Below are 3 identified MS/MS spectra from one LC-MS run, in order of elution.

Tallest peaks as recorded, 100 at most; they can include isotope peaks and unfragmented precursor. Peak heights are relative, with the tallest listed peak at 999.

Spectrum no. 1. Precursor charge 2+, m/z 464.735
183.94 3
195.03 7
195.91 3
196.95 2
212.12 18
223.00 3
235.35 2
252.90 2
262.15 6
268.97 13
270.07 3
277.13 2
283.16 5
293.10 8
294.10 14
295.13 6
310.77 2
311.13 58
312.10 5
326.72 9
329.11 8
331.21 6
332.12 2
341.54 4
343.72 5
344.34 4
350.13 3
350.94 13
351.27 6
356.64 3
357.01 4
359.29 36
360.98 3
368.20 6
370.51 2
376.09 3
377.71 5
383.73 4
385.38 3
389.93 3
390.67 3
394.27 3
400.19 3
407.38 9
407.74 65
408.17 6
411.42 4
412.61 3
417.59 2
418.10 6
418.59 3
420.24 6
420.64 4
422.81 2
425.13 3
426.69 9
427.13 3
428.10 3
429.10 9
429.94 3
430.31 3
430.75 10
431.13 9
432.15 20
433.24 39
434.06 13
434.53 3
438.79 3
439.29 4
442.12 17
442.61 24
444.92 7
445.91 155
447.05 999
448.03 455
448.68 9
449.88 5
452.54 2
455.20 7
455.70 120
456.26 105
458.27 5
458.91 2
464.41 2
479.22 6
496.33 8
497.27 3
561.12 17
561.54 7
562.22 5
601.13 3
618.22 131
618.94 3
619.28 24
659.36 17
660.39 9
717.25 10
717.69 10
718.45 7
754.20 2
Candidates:
#1 NPVGQGNSR (99%)
Elemental formula: C36H61N15O14; Monoisotopic mass: 927.4522 Da; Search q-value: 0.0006; Observed mass: 927.455 Da
Fragment annotation:
mz,ion
433.24,y4
618.22,y6
407.74,y8(2+)
311.13,b3
455.70,p-H2O(2+)
434.06,y4 13C

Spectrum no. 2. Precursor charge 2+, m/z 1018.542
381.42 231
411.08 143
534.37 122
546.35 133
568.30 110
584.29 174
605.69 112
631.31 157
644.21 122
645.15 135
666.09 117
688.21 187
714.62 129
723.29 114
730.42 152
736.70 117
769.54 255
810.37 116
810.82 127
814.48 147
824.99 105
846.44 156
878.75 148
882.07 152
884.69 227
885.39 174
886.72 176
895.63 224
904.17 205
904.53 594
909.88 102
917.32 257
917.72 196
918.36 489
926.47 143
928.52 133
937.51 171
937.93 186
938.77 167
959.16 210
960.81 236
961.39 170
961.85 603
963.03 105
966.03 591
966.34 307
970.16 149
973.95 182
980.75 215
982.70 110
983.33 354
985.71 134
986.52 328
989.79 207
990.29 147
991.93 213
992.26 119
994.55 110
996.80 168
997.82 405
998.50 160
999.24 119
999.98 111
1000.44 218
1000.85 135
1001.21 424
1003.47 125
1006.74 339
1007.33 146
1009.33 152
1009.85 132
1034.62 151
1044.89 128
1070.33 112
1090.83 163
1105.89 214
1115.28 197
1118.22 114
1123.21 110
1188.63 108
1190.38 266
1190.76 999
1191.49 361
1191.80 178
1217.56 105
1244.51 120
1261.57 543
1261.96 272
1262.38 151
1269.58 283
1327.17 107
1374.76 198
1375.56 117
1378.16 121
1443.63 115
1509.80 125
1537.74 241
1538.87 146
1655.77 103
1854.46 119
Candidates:
#1 LAQGEYIAPEKIENVYAK (99%)
Elemental formula: C93H146N22O29; Monoisotopic mass: 2035.0626 Da; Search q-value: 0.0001; Observed mass: 2035.069 Da
Fragment annotation:
mz,ion
381.42,y3
723.29,y6
1190.76,y10
1261.57,y11
631.31,y11(2+)
1374.76,y12
1537.74,y13
769.54,y13(2+)
961.85,y17(2+)
846.44,b8
1655.77,b15
644.21,b6-H2O
926.47,b9-NH3 or y16(2+)
1009.85,p-H2O(2+)

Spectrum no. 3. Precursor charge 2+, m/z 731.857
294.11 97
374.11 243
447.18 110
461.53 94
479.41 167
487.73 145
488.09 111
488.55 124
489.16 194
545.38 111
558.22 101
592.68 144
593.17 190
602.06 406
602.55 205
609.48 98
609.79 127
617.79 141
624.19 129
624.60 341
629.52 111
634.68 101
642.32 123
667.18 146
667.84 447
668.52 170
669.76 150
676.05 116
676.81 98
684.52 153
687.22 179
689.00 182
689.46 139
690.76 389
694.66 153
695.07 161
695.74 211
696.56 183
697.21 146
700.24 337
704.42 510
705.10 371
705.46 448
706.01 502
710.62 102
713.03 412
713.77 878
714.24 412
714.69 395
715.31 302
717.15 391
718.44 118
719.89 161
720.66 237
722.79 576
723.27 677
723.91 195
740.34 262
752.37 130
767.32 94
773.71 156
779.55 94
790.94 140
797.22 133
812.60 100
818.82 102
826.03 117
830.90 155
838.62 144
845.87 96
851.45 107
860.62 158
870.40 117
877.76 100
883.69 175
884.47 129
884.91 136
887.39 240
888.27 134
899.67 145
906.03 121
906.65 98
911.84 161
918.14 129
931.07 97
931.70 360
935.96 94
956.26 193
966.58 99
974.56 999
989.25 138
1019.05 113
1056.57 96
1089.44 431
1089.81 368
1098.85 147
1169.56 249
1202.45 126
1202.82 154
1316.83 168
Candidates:
#1 (ac)-SMLDSFFNKGFK (99%)
Elemental formula: C68H99N15O19S; Monoisotopic mass: 1461.6962 Da; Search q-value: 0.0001; Observed mass: 1461.699 Da
Fragment annotation:
mz,ion
294.11,y2
740.34,y6
887.39,y7
974.56,y8
487.73,y8(2+)
1089.44,y9
545.38,y9(2+)
1202.45,y10
602.06,y10(2+)
374.11,b3
489.16,b4
1169.56,b10
558.22,b5-H2O
870.40,b7 or y7-NH3
722.79,p-H2O(2+)
888.27,y7 13C

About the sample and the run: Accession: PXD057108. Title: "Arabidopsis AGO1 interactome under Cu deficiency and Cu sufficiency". Organism: Arabidopsis thaliana. Sample details: strain: Col-0; material: seedlings; time: 12 days growth; extract: Strep-Tactin affinity purification of TST-AGO1 complexes. Proteins were proteolysed with trypsin. Instrument: Orbitrap Fusion (fragmentation by CID). Fragment m/z values are accurate only to about 0.5.